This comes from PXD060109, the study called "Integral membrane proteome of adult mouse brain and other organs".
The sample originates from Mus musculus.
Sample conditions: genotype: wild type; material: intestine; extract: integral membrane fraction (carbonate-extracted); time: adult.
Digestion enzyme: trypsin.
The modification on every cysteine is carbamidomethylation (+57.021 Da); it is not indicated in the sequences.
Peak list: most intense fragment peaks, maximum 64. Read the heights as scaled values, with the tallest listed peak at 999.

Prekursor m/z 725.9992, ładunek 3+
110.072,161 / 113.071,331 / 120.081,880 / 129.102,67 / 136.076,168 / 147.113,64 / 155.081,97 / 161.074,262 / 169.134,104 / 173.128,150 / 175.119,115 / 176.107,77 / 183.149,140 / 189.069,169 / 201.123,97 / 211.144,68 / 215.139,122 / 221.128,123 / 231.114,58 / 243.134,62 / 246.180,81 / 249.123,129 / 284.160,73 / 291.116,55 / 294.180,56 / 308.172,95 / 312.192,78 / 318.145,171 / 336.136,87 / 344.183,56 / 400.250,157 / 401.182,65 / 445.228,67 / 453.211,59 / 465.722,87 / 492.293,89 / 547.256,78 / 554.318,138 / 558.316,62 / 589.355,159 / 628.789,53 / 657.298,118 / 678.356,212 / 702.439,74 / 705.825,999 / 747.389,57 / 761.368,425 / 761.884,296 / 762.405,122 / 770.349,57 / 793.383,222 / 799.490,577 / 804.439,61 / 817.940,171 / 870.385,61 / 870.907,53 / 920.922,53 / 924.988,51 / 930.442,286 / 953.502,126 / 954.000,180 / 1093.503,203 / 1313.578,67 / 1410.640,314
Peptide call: GMFTSIEPGYYHDGEFGIR (99%)
Formula: C99H138N24O30S; Matched intensity: 57%; Backbone bonds with an ion: 12 of 18; Neutral mass: 2174.976 Da; Order not fixed by the main ion series: G1-M2, T4-I6, G14-E15, F16-I18
What each peak is:
mz,ion
175.119,y1
492.293,y4
678.356,y6
793.383,y7
930.442,y8
465.722,y8 2+
1093.503,y9
547.256,y9 2+
628.789,y10 2+
1313.578,y11
657.298,y11 2+
1410.640,y12
705.825,y12 2+
770.349,y13 2+
920.922,y16 2+
189.069,b2
336.136,b3
161.074,a2
155.081,int. PG
173.128,int. SI-CO
201.123,int. SI
215.139,int. IE-CO
221.128,int. FT-CO
231.114,int. FT-H2O
243.134,int. IE
249.123,int. FT
318.145,int. PGY
110.072,immonium H
120.081,immonium F
136.076,immonium Y
Looks chimeric with: AVHHLQLAALDSHGAIVDGPVPITIEVK, charge 4, m/z 725.91; its peaks: y1 147.113, y2 246.180, b3 308.172, b4 445.228, b5 558.316, y5 589.355, y6 702.439, y7 799.490